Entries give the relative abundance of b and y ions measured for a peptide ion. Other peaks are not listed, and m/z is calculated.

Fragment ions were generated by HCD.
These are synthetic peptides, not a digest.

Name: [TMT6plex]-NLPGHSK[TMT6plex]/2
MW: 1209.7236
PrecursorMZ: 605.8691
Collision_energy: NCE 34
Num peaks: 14
344.21 63 b1
376.28 17 y1
377.72 11 y5^2
434.27 8 y6^2
457.30 93 b2
463.31 25 y2
554.35 2 b3
600.37 11 y3
611.37 8 b4
657.39 9 y4
748.43 10 b5
754.44 100 y5
835.46 4 b6
867.52 10 y6

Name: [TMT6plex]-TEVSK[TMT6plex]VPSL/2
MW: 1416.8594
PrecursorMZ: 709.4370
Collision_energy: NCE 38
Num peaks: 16
219.13 3 y2
316.19 18 y3
331.22 14 b1
415.26 3 y4
460.26 27 b2
502.31 71 b5^2
551.85 100 b6^2
559.33 16 b3
600.37 3 b7^2
643.89 18 b8^2
646.36 10 b4
859.55 11 y6
958.61 6 y7
1003.62 8 b5
1087.66 5 y8
1102.69 5 b6

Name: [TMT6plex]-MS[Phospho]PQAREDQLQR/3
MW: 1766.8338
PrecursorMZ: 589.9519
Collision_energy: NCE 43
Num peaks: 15
175.12 100 y1
272.66 20 y4^2
303.18 11 y2
361.21 31 b1
416.26 13 y3
472.75 4 y7^2
508.27 7 y8^2
528.21 3 b2
544.32 61 y4
572.30 11 y9^2
612.77 8 b8^2
620.82 28 y10^2
659.35 17 y5
676.80 3 b9^2
788.39 19 y6

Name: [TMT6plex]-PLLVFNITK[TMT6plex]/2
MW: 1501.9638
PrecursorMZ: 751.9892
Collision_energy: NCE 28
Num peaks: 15
376.28 45 y1
440.31 64 b2
477.32 57 y2
553.39 99 b3
590.41 20 y3
652.46 100 b4
704.45 40 y4
799.53 29 b5
851.52 75 y5
913.57 14 b6
950.59 40 y6
1026.65 18 b7
1063.67 18 y7
1127.70 10 b8
1176.76 5 y8

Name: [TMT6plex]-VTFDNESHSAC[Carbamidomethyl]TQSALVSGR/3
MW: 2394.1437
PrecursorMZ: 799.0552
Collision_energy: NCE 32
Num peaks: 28
175.12 10 y1
319.17 30 y3
329.24 20 b1
345.20 10 y7^2
418.24 20 y4
430.29 10 b2
531.32 20 y5
580.28 60 b8^2
602.36 20 y6
623.80 100 b9^2
659.32 40 b10^2
687.33 30 y13^2
689.39 40 y7
692.38 50 b4
730.85 30 y14^2
739.33 30 b11^2
806.42 30 b5
817.45 30 y8
852.39 20 y16^2
853.89 20 b13^2
918.50 60 y9
932.92 20 b15^2
935.47 50 b6
989.46 20 b16^2
1022.50 80 b7
1078.53 60 y10
1149.57 70 y11
1236.60 80 y12

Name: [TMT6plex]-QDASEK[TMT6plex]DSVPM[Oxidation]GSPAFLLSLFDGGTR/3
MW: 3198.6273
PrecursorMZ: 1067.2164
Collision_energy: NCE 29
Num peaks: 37
175.12 9 y1
358.23 9 b1
390.21 61 y4
473.26 24 b2
505.24 6 y5
544.29 3 b3
559.32 6 b6^2
616.83 58 b7^2
652.30 9 y6
660.35 42 b8^2
709.88 100 b9^2
758.41 6 b10^2
760.37 6 b5
765.39 6 y7
831.92 6 b11^2
852.42 21 y8
860.43 12 b12^2
891.45 27 y17^2
903.95 24 b13^2
965.51 12 y9
988.00 3 b15^2
1061.53 33 b16^2
1078.59 9 y10
1117.63 3 b6
1118.07 3 b17^2
1174.61 6 b18^2
1225.66 12 y11
1232.65 6 b7
1296.69 6 y12
1319.68 9 b8
1364.20 3 y24^2
1393.75 36 y13
1405.72 3 b22^2
1418.75 36 b9
1480.78 6 y14
1537.80 9 y15
1781.89 12 y17

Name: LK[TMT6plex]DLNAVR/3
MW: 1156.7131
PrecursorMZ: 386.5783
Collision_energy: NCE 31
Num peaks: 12
175.12 60 y1
236.18 3 b2^2
274.19 11 y2
293.69 14 b3^2
345.22 29 y3
459.27 100 y4
471.35 22 b2
522.82 30 y7^2
572.35 15 y5
586.38 86 b3
687.38 26 y6
699.46 2 b4

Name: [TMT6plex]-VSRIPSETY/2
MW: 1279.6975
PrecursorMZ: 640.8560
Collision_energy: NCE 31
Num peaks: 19
182.08 25 y1
283.13 41 y2
329.24 23 b1
343.23 9 b4^2
391.76 5 b5^2
412.17 3 y3
416.27 6 b2
435.27 10 b6^2
499.80 100 b7^2
550.32 75 b8^2
572.37 22 b3
596.26 39 y5
685.46 15 b4
709.34 13 y6
865.44 7 y7
869.54 5 b6
952.47 40 y8
998.58 21 b7
1099.63 6 b8

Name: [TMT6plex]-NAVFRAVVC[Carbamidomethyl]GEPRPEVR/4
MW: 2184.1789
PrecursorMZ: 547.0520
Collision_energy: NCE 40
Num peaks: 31
175.12 35 y1
250.65 2 y4^2
274.19 47 y2
328.70 2 y5^2
344.21 7 b1
377.22 100 y6^2
403.23 1 y3
409.25 7 b5^2
415.25 18 b2
444.77 4 b6^2
470.25 2 y8^2
494.30 14 b7^2
500.28 33 y4
514.32 22 b3
543.83 12 b8^2
550.27 5 y9^2
562.64 4 b13^3
594.99 2 b14^3
599.80 7 y10^2
623.85 9 b9^2
638.01 13 b15^3
649.34 6 y11^2
652.36 20 b10^2
661.39 6 b4
671.03 2 b16^3
684.86 8 y12^2
716.88 36 b11^2
753.44 2 y6
765.41 2 b12^2
987.59 2 b7
1086.66 2 b8

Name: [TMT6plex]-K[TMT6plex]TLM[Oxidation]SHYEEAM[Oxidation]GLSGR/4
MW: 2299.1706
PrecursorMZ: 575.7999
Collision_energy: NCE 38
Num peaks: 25
175.12 23 y1
232.14 9 y2
294.22 3 b1^2
318.66 3 y6^2
319.17 26 y3
344.74 6 b2^2
391.57 23 b6^3
401.28 17 b3^2
432.26 13 y4
445.92 9 b7^3
474.80 26 b4^2
488.94 36 b8^3
489.28 100 y5
518.32 29 b5^2
531.95 28 b9^3
555.63 9 b10^3
586.85 52 b6^2
636.31 10 y6
668.38 4 b7^2
707.35 13 y7
732.90 5 b8^2
797.42 6 b9^2
836.39 15 y8
965.44 10 y9
1128.50 4 y10

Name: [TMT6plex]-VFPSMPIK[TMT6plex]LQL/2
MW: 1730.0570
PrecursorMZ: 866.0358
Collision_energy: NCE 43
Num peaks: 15
329.24 100 b1
476.31 48 b2
573.36 4 b3
660.39 16 b4
679.92 6 b8^2
730.50 15 y4
736.46 1 b9^2
791.43 13 b5
888.49 1 b6
940.64 18 y6
1001.57 3 b7
1071.68 2 y7
1158.71 2 y8
1255.76 5 y9
1402.83 2 y10

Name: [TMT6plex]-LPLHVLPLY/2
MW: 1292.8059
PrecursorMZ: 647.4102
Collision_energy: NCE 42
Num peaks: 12
182.08 2 y1
295.17 8 y2
343.25 26 b1
345.73 52 b4^2
392.22 8 y3
395.26 6 b5^2
440.31 7 b2
505.30 1 y4
553.39 100 b3
690.45 32 b4
789.52 9 b5
902.60 2 b6

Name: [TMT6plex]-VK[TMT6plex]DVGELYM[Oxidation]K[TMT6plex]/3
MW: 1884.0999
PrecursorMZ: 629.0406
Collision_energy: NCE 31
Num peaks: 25
329.24 5 b1
343.69 5 y3^2
343.75 5 b2^2
376.28 15 y1
400.23 2 y4^2
401.27 100 b3^2
450.80 23 b4^2
479.31 9 b5^2
523.31 12 y2
543.83 54 b6^2
600.37 49 b7^2
681.91 24 b8^2
686.37 14 y3
755.42 5 b9^2
778.94 4 y9^2
799.46 7 y4
801.52 4 b3
900.59 2 b4
928.50 2 y5
957.61 1 b5
985.52 7 y6
1084.59 11 y7
1086.66 9 b6
1199.74 4 b7
1362.80 2 b8